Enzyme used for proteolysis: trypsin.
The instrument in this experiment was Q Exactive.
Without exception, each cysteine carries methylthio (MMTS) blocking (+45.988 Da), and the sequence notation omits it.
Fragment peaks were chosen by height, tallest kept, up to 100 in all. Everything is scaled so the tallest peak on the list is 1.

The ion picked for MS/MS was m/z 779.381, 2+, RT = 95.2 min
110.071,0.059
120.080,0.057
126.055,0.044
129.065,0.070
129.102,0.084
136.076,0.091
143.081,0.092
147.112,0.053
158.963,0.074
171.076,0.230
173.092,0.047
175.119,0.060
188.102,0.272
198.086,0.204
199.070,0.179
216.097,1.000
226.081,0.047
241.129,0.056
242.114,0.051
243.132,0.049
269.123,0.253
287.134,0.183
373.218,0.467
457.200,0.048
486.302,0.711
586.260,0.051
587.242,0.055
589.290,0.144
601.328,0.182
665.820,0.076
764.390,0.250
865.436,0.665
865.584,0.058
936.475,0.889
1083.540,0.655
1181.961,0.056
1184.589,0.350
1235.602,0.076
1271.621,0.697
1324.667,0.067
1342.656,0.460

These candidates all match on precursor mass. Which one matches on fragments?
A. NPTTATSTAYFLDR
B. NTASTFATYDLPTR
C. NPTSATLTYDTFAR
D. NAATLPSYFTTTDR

Answer B: NTASTFATYDLPTR.

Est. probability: 99%
Matched peaks:
- 216.097: b2
- 936.475: y8
- 486.302: y4
- 1271.621: y11
- 865.436: y7
- 1083.540: y9
- 373.218: y3
- 1342.656: y12
- 1184.589: y10
- 188.102: a2
- 269.123: b3-18
- 764.390: y6
- 198.086: b2-18
- 287.134: b3
- 601.328: y5
- 199.070: b2-17
- 136.076: Y immonium
- 175.119: y1
- 120.080: F immonium
- 457.200: b5-18
- 173.092: TA internal